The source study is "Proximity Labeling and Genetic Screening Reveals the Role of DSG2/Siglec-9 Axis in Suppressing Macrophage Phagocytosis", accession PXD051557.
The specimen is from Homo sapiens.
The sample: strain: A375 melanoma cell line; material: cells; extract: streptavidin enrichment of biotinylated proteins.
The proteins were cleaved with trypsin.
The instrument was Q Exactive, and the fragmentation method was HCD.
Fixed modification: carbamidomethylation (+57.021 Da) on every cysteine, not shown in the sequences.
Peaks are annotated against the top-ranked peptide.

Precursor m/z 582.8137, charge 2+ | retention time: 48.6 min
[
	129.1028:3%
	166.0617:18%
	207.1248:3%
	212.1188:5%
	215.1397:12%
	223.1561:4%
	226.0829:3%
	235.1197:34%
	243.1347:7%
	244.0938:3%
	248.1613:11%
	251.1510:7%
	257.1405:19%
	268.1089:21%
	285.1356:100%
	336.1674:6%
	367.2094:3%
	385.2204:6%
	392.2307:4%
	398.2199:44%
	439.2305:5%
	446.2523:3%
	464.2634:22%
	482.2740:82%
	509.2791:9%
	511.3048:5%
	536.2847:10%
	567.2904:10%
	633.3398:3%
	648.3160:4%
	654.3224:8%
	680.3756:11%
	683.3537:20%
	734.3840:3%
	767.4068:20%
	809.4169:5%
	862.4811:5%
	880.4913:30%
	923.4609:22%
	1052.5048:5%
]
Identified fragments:
m/z 129.1028: y1-H2O
m/z 207.1248: PH-CO internal
m/z 223.1561: HL-CO internal
m/z 235.1197: PH internal
m/z 248.1613: y2
m/z 251.1510: HL internal
m/z 257.1405: a2
m/z 285.1356: b2
m/z 336.1674: PHT internal
m/z 367.2094: y3-H2O
m/z 385.2204: y3
m/z 398.2199: b3
m/z 464.2634: y4-H2O
m/z 482.2740: y4
m/z 509.2791: y9++
m/z 511.3048: b4
m/z 654.3224: y6
m/z 683.3537: b6
m/z 767.4068: y7
m/z 862.4811: y8-H2O
m/z 880.4913: y8
Ranked matches:
1) FHLLGDPHTK, probability 99%
Monoisotopic mass: 1163.6087 Da
Precursor mass error: +3.5 ppm
Matched intensity: 74%
Bond coverage: 7 of 9
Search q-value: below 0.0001
Protein: Sialic acid-binding Ig-like lectin 9 (SIGLEC9, Q9Y336)
Protein's organism: Homo sapiens
Measured neutral mass: 1163.613 Da
Order not shown by the fragments: G5-D6, T9-K10